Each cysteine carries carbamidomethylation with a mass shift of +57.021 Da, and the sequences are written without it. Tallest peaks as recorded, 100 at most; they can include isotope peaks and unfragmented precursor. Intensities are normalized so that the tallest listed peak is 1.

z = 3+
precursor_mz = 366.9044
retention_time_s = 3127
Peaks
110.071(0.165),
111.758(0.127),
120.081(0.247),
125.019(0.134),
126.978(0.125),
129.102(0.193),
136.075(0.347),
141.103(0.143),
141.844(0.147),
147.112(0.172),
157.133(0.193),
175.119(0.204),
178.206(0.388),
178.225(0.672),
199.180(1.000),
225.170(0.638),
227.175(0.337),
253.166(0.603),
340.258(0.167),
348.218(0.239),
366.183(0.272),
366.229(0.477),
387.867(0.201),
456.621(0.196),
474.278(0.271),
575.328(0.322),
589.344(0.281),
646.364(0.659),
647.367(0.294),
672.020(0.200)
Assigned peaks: y1 = 175.119, y3 = 474.278, y4 = 575.328, y5 = 646.364, b2 = 227.175, b3 = 340.258, a2 = 199.180, y5+i = 647.367
Candidate sequences:
- LLLIATGK(+114.04)R	confident
Modified residues: a diglycine remnant of ubiquitin on K8 | Precursor error: -0.6 ppm | Backbone bonds with an ion: 6 of 8 | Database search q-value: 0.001 | Measured neutral mass: 1097.691 Da

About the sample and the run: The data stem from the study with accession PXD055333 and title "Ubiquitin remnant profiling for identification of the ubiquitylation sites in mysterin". Taxonomy: Homo sapiens. Conditions of this sample: strain: HEK293T; material: cells; genotype: mysterin RZ finger mutant (H4509A) overexpression; extract: K-ε-GG ubiquitin remnant peptide enrichment. The protease used was trypsin. MS2 spectra: HCD, acquired on Orbitrap Fusion Lumos.